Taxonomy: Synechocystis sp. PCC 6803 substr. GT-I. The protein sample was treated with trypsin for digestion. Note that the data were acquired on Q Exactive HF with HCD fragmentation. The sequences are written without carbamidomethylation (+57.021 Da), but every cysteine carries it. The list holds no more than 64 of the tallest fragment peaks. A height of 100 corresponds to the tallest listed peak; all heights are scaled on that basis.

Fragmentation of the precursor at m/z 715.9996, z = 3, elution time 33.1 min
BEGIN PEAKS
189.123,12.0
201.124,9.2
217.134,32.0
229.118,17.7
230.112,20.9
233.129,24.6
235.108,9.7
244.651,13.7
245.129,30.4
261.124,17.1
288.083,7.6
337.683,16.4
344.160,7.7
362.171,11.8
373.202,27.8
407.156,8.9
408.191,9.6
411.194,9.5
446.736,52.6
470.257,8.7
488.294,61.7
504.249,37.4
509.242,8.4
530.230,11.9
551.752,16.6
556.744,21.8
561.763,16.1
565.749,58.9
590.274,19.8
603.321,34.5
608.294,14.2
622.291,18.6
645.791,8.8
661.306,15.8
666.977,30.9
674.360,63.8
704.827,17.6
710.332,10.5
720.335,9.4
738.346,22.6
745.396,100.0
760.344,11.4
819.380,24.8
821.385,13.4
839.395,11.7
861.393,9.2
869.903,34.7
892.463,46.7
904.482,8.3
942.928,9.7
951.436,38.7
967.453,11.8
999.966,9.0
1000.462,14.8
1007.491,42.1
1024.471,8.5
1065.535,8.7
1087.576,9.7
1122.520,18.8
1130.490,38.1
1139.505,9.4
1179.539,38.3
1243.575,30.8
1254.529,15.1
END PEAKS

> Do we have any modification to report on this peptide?
Yes, deamidation on N10 and deamidation on N11.

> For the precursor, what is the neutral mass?
2144.977 Da = 3 × (m/z − 1.00728).

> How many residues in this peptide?
Number of residues: 19.

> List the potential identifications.
FPYTTQTQGN(+0.98)N(+0.98)FAADQRGK (confidence 0.99)

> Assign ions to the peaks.
488.29 (y4), 244.65 (y4^2+), 603.32 (y5), 674.36 (y6), 337.68 (y6^2+), 745.40 (y7), 373.20 (y7^2+), 892.46 (y8), 446.74 (y8^2+), 1007.49 (y9), 504.25 (y9^2+), 1122.52 (y10), 561.76 (y10^2+), 1179.54 (y11), 590.27 (y11^2+), 704.83 (y13^2+), 819.38 (y15^2+), 869.90 (y16^2+), 951.44 (y17^2+), 999.97 (y18^2+), 666.98 (y18^3+), 245.13 (b2), 408.19 (b3), 509.24 (b4), 738.35 (b6), 839.40 (b7), 967.45 (b8), 1024.47 (b9), 1139.51 (b10), 1254.53 (b11), 645.79 (y12-NH3^2+), 760.34 (y14-NH3^2+), 861.39 (y16-NH3^2+), 942.93 (y17-NH3^2+), 720.34 (b6-H2O), 821.39 (b7-H2O), 217.13 (a2), 710.33 (precursor-NH3^3+), 230.11 (internal-TQ), 233.13 (internal-PY-CO), 261.12 (internal-PY), 288.08 (internal-GN(+0.98)N(+0.98)), 344.16 (internal-PYT-H2O), 362.17 (internal-PYT), 1000.46 (y18^2+ isotope)